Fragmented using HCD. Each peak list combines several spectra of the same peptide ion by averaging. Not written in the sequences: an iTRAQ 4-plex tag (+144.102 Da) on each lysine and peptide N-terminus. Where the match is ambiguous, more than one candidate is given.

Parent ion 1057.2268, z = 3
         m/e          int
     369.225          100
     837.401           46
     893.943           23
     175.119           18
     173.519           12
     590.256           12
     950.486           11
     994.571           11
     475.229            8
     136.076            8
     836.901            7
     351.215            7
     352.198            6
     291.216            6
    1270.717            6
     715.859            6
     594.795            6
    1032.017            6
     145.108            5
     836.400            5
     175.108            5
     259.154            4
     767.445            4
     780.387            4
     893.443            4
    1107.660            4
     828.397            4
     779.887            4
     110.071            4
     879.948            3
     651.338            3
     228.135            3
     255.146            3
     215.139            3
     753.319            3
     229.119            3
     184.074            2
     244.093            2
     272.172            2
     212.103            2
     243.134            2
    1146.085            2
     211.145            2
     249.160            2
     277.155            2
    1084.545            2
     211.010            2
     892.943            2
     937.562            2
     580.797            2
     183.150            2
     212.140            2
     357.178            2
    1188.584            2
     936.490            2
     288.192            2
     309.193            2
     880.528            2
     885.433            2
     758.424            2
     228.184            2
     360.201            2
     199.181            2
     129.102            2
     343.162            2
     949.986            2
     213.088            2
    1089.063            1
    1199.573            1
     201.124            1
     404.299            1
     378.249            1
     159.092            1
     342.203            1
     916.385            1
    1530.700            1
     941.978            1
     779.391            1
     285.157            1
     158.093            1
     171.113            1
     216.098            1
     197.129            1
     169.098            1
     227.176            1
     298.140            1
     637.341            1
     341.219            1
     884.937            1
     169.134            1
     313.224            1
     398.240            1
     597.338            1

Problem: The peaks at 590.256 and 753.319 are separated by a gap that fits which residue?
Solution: A difference of 163.063 is observed; it matches tyrosine (Y), residue mass 163.063.

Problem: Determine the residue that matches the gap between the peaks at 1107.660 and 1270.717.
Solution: The step is 163.057; tyrosine (Y) has residue mass 163.063 and matches it.

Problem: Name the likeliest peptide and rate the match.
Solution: NTDDYYKLEQDLIYLGGLGIIDPPR
Chance of being right: 99%

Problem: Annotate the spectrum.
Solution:
y1+ 175.119
y2+ 272.172
y3+ 369.225
y5+ 597.338
y7+ 767.445
y8+ 880.528
y10+ 994.571
y11+ 1107.660
y12+ 1270.717
b1+ 259.154
b2+ 360.201
b3+ 475.229
b4+ 590.256
b5+ 753.319
b6+ 916.385
b7+ 1188.584
b7++ 594.795
b8++ 651.338
b9++ 715.859
b10++ 779.887
b11++ 837.401
b12++ 893.943
b13++ 950.486
b14++ 1032.017
y1-NH3+ 158.093
y2-NH3+ 255.146
y3-H2O+ 351.215
y3-NH3+ 352.198
b11-H2O++ 828.397
b12-H2O++ 884.937
b12-NH3++ 885.433
b13-NH3++ 941.978
internal LG 171.113
internal LI-CO 199.181
internal DL-CO 201.124
internal DP 213.088
internal LE-CO 215.139
internal QD-CO 216.098
internal LI 227.176
internal LGG 228.135
internal DL 229.119
internal LE 243.134
internal QD 244.093
internal IY-CO 249.160
internal IY 277.155
internal GGLG 285.157
internal LGGL 341.219
internal DLI 342.203
internal QDL 357.178
Imm-Y 136.076
intact tag 145.108
b10++ M+1 780.387

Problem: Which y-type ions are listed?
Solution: y1, y2, y3, y5, y7, y8, y10, y11 and y12.